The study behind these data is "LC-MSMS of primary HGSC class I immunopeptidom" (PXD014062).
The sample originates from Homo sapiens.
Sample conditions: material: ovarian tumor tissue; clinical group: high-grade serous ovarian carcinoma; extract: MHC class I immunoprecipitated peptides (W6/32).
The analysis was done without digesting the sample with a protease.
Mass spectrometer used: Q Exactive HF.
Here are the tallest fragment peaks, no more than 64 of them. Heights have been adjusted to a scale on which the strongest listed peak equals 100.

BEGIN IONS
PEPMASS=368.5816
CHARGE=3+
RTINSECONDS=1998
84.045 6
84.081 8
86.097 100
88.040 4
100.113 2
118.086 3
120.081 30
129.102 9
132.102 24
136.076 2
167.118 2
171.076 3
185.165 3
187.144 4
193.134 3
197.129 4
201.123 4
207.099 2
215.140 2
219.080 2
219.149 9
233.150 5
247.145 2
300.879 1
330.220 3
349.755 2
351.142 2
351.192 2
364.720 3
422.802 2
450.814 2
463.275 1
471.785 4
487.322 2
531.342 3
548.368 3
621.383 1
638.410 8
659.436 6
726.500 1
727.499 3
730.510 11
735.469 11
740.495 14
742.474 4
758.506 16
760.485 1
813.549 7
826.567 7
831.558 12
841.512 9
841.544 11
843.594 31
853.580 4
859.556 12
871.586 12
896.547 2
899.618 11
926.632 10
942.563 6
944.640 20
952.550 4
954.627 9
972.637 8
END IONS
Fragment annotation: {"y1 +I": 132.102, "y2 +T": 233.150, "b2 +FV": 247.145, "b4 +RK": 531.342, "b5 +K": 659.436, "b5++": 330.220, "b6 +V": 758.506, "b7 +I": 871.586, "b8 +T": 972.637, "y2-H2O": 215.140, "b6-H2O": 740.495, "b7-H2O": 853.580, "b8-H2O": 954.627, "a2": 219.149, "a6": 730.510, "a7": 843.594, "a8": 944.640, "K-NH3 immonium": 84.081, "L/I immonium": 86.097, "F immonium": 120.081}
Proposed sequence: FVRKKVITI - 99%
Modifications: none | Monoisotopic mass: 1102.7226 Da | Precursor mass error: +0.3 ppm | Backbone bonds with an ion: 6 of 8 | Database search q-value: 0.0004 | Protein match: Myeloid cell nuclear differentiation antigen (MNDA, P41218) | Position in protein: 260-268 | Order taken from the database: F1-V2, R3-K4